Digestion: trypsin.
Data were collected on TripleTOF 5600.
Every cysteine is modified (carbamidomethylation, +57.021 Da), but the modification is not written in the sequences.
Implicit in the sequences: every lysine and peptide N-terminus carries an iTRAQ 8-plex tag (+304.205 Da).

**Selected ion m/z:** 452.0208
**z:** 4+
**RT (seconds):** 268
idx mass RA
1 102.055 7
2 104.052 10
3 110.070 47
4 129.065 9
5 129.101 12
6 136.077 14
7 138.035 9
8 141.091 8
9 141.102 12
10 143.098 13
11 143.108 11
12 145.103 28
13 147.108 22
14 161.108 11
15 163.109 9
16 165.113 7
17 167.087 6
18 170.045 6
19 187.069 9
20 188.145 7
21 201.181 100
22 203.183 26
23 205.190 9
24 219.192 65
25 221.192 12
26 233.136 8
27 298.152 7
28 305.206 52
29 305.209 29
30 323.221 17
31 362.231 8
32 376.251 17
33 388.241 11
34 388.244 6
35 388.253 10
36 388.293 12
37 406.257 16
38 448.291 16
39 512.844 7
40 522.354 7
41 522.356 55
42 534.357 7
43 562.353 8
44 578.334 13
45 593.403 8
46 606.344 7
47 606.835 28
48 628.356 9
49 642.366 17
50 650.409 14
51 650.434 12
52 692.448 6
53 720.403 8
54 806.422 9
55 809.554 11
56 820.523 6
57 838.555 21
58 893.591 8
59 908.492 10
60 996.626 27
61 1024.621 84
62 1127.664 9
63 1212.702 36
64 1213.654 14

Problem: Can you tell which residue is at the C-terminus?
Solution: K, that is, lysine.

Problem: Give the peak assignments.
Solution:
522.354 → y2 +AK
593.403 → y3 +A
650.409 → y4 +G
406.257 → b1 +T
838.555 → b2 +K
448.291 → b3²⁺ +G
1024.621 → b4 +E
578.334 → b5²⁺ +M
1212.702 → b6 +G
606.835 → b6²⁺
642.366 → b7²⁺ +A
996.626 → a4
102.055 → immonium E
104.052 → immonium M
305.209 → intact tag

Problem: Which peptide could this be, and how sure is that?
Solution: TKGEMGAAK
Assignment confidence: 0.99

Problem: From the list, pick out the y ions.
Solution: y2, y3 and y4.

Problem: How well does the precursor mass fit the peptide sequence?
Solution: Calculated m/z 452.0234 implies an error of -5.7 ppm.